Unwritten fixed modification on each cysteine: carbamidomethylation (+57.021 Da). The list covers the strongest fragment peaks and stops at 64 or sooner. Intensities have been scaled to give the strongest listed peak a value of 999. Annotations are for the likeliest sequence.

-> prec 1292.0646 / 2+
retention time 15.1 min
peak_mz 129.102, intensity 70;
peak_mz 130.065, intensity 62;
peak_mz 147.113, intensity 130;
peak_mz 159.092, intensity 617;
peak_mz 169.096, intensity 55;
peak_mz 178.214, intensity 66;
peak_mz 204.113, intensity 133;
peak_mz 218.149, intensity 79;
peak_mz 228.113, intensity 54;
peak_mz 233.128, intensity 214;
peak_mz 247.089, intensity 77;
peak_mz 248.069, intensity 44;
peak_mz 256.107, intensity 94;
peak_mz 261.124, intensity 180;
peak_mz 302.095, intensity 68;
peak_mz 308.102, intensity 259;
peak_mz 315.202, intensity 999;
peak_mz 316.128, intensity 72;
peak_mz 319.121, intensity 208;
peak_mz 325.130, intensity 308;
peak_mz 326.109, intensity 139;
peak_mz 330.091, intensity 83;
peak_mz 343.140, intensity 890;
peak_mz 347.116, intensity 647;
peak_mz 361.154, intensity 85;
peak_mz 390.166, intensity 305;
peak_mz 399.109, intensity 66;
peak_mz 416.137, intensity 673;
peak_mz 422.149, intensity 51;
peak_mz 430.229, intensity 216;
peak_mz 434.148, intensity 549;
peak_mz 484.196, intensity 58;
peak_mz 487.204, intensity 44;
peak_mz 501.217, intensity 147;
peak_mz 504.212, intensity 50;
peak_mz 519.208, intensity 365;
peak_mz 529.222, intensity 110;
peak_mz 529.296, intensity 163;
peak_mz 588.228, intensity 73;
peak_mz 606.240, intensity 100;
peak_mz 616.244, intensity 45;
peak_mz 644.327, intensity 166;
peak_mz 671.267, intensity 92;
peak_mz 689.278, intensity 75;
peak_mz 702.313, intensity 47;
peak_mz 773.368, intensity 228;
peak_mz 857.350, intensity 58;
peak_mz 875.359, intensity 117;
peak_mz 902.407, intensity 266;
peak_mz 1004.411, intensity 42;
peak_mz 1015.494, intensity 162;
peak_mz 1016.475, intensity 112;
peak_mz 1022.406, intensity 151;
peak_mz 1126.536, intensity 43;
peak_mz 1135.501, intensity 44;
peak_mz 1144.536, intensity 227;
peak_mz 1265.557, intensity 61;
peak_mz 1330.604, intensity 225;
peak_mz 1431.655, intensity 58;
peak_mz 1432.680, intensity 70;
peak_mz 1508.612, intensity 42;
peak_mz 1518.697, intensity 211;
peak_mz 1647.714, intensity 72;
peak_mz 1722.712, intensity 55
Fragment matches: 147.11 is y1, 218.15 is y2, 315.20 is y3, 430.23 is y4, 529.30 is y5, 644.33 is y6, 773.37 is y7, 902.41 is y8, 1015.49 is y9, 1144.54 is y10, 1330.60 is y11, 1431.66 is y12, 1518.70 is y13, 1647.71 is y14, 347.12 is b2, 434.15 is b3, 129.10 is y1-H2O, 1126.54 is y10-H2O, 416.14 is b3-H2O, 529.22 is b4-H2O, 319.12 is a2, 169.10 is int(PA), 233.13 is int(PY-CO), 248.07 is int(CS), 261.12 is int(PY), 316.13 is int(WE), 343.14 is int(CSL-H2O), 361.15 is int(CSL), 390.17 is int(PYE), 487.20 is int(LEED), 501.22 is int(ELEE), 504.21 is int(ESTW), 519.21 is int(PYEE), 606.24 is int(PYEES), 159.09 is immonium W
Candidate: WCSLPYEESTWELEEDVDPAK [99%]
Mods: only the fixed ones
Molecular formula: C115H163N25O41S
Monoisotopic mass: 2582.1159 Da
Error: -0.5 ppm
Matched intensity: 77%
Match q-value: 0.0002
Residues the ladder does not order: W1-C2, L4-E7

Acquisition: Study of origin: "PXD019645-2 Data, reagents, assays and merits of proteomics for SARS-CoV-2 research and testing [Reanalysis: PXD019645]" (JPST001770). Protein digestion was performed with trypsin. Analysis was carried out on Orbitrap Fusion Lumos.